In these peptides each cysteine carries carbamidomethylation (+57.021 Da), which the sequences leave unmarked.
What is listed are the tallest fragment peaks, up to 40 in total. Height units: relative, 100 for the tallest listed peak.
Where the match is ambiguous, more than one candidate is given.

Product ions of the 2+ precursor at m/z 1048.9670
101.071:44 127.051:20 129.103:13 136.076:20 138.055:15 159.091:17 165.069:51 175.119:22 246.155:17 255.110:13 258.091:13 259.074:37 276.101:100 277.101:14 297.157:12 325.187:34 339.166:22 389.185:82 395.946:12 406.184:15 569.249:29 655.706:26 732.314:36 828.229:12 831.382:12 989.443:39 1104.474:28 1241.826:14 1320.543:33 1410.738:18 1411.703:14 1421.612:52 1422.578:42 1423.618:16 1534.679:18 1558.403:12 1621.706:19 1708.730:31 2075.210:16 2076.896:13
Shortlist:
#1 M(ox)QLSSLTSEDSAVYYCAR (0.99)
PTMs: oxidation on M1
Monoisotopic mass: 2095.9191 Da
Error: +0.2 ppm
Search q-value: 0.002
Peak assignments:
276.101,b2
389.185,b3
1421.612,y12
101.071,imm Q
989.443,y8
259.074,b2-NH3
732.314,y5
325.187,b3-CH4SO
1320.543,y11
1708.730,y15
569.249,y4
1104.474,y9
175.119,y1
136.076,imm Y
1621.706,y14
1534.679,y13
246.155,y2
406.184,y3
258.091,b2-H2O
831.382,y6

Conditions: Enzyme used for proteolysis: trypsin. Setup: Q Exactive HF, HCD.